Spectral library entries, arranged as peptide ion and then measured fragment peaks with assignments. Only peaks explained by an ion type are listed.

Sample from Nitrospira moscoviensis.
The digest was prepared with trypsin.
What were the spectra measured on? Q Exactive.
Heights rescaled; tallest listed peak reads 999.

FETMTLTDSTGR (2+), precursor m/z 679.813
mass = 120.080 I = 999 annotation = immonium F
mass = 175.118 I = 269 annotation = y1
mass = 205.100 I = 240 annotation = int(TM-CO)
mass = 233.095 I = 149 annotation = int(TM)
mass = 249.122 I = 706 annotation = a2
mass = 277.117 I = 444 annotation = b2
mass = 334.138 I = 149 annotation = int(TMT)
mass = 360.153 I = 203 annotation = b3-H2O
mass = 378.164 I = 211 annotation = b3
mass = 420.217 I = 475 annotation = y4
mass = 636.288 I = 518 annotation = y6
mass = 749.370 I = 259 annotation = y7
mass = 850.415 I = 464 annotation = y8
mass = 1082.497 I = 324 annotation = y10
Posterior probability: 99%

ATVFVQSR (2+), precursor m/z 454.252
mass = 72.081 I = 999 annotation = immonium V
mass = 74.061 I = 126 annotation = immonium T
mass = 101.071 I = 133 annotation = immonium Q
mass = 112.087 I = 109 annotation = immonium R-NH3
mass = 120.081 I = 236 annotation = immonium F
mass = 145.096 I = 101 annotation = a2
mass = 155.081 I = 69 annotation = b2-H2O
mass = 173.092 I = 133 annotation = b2
mass = 175.118 I = 344 annotation = y1
mass = 254.148 I = 92 annotation = b3-H2O
mass = 390.210 I = 177 annotation = y3
mass = 489.274 I = 216 annotation = y4
mass = 636.343 I = 772 annotation = y5
mass = 735.408 I = 143 annotation = y6
Posterior probability: 99%